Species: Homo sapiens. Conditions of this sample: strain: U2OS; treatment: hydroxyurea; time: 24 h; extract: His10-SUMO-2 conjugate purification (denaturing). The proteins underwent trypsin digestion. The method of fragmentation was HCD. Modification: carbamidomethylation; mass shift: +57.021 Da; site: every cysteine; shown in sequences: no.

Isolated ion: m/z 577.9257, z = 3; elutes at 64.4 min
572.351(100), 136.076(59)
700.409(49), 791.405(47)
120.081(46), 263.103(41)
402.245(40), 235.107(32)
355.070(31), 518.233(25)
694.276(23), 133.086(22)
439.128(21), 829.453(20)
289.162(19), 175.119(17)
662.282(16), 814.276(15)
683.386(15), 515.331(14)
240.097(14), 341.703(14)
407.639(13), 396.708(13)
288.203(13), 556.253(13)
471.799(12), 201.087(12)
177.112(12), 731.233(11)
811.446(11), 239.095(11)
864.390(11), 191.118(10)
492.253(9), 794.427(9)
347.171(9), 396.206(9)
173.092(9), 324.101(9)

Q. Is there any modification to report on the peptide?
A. Negative.

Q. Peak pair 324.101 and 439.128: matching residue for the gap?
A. Between the peaks lies a gap of 115.027, matching aspartate (D), for which the residue mass is 115.027.

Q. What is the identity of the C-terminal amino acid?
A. Arginine, written R.

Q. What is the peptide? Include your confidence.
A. {"YCDYETAEQGLLNR": 0.99}

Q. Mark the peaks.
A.
* 175.119 = y1
* 289.162 = y2
* 402.245 = y3
* 515.331 = y4
* 572.351 = y5
* 700.409 = y6
* 829.453 = y7
* 324.101 = b2
* 439.128 = b3
* 731.233 = b5
* 683.386 = y6-NH3
* 811.446 = y7-H2O
* 814.276 = b6-H2O
* 173.092 = int. TA
* 201.087 = int. AE
* 136.076 = Y immonium

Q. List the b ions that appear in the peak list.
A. b2, b3 and b5.

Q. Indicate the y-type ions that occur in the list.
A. y1, y2, y3, y4, y5, y6 and y7.

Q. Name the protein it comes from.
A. Zinc finger protein 711 (ZNF711, Q9Y462), residues 480 to 493.